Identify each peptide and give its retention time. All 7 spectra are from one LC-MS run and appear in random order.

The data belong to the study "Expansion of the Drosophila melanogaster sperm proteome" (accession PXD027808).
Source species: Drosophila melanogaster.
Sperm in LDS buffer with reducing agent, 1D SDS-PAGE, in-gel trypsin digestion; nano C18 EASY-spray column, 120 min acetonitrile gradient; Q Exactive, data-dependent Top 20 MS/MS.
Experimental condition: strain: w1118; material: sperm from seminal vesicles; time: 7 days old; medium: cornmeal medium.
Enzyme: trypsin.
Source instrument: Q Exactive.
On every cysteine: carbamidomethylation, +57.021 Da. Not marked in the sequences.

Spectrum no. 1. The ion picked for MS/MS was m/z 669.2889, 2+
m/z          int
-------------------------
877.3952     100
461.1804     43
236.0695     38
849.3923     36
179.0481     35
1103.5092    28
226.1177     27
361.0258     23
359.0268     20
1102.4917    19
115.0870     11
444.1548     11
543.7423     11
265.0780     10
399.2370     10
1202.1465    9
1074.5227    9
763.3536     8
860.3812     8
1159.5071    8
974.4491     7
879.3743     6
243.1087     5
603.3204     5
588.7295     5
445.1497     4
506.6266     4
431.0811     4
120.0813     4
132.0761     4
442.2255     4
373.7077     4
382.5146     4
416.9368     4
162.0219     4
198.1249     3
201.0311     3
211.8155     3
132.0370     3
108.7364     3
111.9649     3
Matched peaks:
* 179.05 = y1
* 236.07 = y2
* 461.18 = y4
* 399.24 = b3
* 603.32 = b5
* 763.35 = b6
* 877.40 = b7
* 974.45 = b8
* 444.15 = y4-NH3
* 198.12 = internal PQ-CO
* 226.12 = internal PQ
* 120.08 = Imm-F
Peptide matches: {"RIEFGCNPQGC": "near certain, 99%"}
Elution time: 50.7 minutes

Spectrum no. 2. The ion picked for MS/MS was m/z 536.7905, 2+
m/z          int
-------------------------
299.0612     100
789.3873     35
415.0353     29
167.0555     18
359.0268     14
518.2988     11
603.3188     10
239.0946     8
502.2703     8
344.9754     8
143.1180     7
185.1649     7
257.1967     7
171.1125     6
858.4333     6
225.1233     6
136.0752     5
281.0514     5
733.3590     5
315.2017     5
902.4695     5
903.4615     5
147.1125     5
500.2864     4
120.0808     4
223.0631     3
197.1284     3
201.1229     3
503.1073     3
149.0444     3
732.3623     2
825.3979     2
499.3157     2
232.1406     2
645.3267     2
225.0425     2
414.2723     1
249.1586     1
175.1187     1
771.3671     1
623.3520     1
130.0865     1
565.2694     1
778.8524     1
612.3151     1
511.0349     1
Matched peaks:
* 175.12 = y1
* 232.14 = y2
* 502.27 = y5
* 603.32 = y6
* 732.36 = y7
* 789.39 = y8
* 902.47 = y9
* 171.11 = b2
* 771.37 = y8-H2O
* 143.12 = a2
Peptide matches: {"GLIGETGNVGR": "near certain, 99%"}
Elution time: 47.2 minutes

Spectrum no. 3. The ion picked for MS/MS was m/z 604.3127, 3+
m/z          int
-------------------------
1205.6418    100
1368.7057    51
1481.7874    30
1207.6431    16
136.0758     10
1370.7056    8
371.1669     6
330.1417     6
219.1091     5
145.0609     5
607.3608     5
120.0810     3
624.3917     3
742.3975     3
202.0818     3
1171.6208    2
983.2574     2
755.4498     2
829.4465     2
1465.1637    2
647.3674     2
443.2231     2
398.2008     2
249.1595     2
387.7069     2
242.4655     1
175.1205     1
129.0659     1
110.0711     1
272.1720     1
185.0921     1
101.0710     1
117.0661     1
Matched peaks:
* 175.12 = y1
* 272.17 = y2
* 624.39 = y5
* 1205.64 = y10
* 1368.71 = y11
* 1481.79 = y12
* 145.06 = b2
* 202.08 = b3
* 330.14 = b4
* 443.22 = b5
* 607.36 = y5-NH3
* 117.07 = a2
* 185.09 = internal PS
* 101.07 = Imm-Q
* 120.08 = Imm-F
* 136.08 = Imm-Y
Peptide matches: {"SGGQLYPSYSFPVRPR": "near certain, 99%"}
Elution time: 63.2 minutes

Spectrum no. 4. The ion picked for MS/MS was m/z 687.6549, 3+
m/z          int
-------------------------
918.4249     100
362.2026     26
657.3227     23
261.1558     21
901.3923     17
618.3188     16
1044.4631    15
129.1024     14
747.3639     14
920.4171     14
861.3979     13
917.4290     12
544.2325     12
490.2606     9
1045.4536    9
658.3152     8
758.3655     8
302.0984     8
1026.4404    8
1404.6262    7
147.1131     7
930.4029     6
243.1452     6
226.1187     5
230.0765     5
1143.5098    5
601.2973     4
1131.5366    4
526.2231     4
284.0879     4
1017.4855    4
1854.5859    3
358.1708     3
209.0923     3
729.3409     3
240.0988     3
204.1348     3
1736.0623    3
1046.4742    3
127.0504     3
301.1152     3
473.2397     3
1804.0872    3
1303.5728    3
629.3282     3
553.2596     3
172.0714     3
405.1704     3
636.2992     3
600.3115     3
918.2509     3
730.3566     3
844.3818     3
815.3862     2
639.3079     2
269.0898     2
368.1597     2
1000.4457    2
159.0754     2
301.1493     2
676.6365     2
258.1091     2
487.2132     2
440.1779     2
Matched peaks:
* 147.11 = y1
* 204.13 = y2
* 261.16 = y3
* 362.20 = y4
* 490.26 = y5
* 618.32 = y6
* 747.36 = y7
* 861.40 = y8
* 918.42 = y9
* 1017.49 = y10
* 1131.54 = y12
* 1303.57 = y14
* 1404.63 = y15
* 243.15 = b2
* 358.17 = b3
* 544.23 = b5
* 657.32 = b6
* 758.37 = b7
* 815.39 = b8
* 930.40 = b9
* 1044.46 = b11
* 1143.51 = b12
* 129.10 = y1-H2O
* 473.24 = y5-NH3
* 600.31 = y6-H2O
* 601.30 = y6-NH3
* 301.15 = y6-NH3^2
* 729.34 = y7-H2O
* 844.38 = y8-NH3
* 901.39 = y9-NH3
* 226.12 = b2-NH3
* 526.22 = b5-H2O
* 639.31 = b6-H2O
* 1026.44 = b11-H2O
* 920.42 = b19-H2O^2
* 629.33 = a6
* 159.08 = internal TG
* 172.07 = internal GN
* 230.08 = internal GN[Deamidated]G
* 240.10 = internal EQ-H2O
* 258.11 = internal EQ
* 301.12 = internal GNE
* 302.10 = internal DDA
* 487.21 = internal EQQT
Peptide matches: {"NKDDAITGN[Deamidated]GGVGNEQQTGGK": "near certain, 98%"}
Elution time: 35.9 minutes

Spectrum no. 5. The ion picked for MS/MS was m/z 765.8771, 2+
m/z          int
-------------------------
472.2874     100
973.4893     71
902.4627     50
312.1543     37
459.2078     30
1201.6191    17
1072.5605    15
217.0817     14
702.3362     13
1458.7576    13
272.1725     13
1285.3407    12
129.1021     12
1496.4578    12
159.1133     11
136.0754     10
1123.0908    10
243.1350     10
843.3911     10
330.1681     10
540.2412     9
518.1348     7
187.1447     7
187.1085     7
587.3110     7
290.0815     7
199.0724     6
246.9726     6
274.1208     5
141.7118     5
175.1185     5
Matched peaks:
* 175.12 = y1
* 472.29 = y4
* 587.31 = y5
* 702.34 = y6
* 902.46 = y8
* 973.49 = y9
* 1072.56 = y10
* 1201.62 = y11
* 217.08 = b2
* 330.17 = b3
* 459.21 = b4
* 199.07 = b2-H2O
* 312.15 = b3-H2O
* 243.14 = internal IE
Peptide matches: {"DTIEVASLDDPSLR": "very likely, 90%"}
Elution time: 68.0 minutes

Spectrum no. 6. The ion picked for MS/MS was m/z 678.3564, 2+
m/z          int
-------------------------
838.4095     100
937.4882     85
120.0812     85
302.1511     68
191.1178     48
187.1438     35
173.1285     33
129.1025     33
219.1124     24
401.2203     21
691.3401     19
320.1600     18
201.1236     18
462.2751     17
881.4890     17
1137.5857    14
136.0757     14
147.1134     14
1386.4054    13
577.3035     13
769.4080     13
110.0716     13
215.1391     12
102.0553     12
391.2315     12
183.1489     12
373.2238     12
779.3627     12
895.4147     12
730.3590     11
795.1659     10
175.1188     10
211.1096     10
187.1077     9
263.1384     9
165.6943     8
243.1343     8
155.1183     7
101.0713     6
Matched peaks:
* 147.11 = y1
* 391.23 = y3
* 462.28 = y4
* 577.30 = y5
* 691.34 = y6
* 838.41 = y7
* 937.49 = y8
* 1137.59 = y10
* 219.11 = b2
* 320.16 = b3
* 129.10 = y1-H2O
* 373.22 = y3-H2O
* 302.15 = b3-H2O
* 401.22 = b4-H2O
* 191.12 = a2
* 173.13 = internal TV-CO
* 201.12 = internal TV
* 120.08 = Imm-F
Peptide matches: {"AFTVVFNN[Deamidated]AMLK": "very likely, 90%", "AFTVVFN[Deamidated]NAMLK": "long shot, 5%"}
The peaks do not settle the modification site.
Elution time: 76.8 minutes

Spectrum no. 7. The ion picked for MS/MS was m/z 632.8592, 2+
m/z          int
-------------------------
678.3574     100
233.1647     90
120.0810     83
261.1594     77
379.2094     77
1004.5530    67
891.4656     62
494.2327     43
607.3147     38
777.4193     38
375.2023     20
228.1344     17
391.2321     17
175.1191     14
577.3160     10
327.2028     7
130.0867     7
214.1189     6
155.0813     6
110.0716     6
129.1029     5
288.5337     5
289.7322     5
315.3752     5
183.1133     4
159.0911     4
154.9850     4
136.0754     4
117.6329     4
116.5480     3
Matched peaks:
* 175.12 = y1
* 379.21 = y3
* 494.23 = y4
* 607.31 = y5
* 678.36 = y6
* 777.42 = y7
* 891.47 = y8
* 1004.55 = y9
* 261.16 = b2
* 233.16 = a2
* 214.12 = internal NV
* 228.13 = internal LN
* 327.20 = internal LNV
* 375.20 = internal FLN
* 120.08 = Imm-F
Peptide matches: {"IFLNVALN[Deamidated]GFR": "near certain, 99%"}
Elution time: 81.9 minutes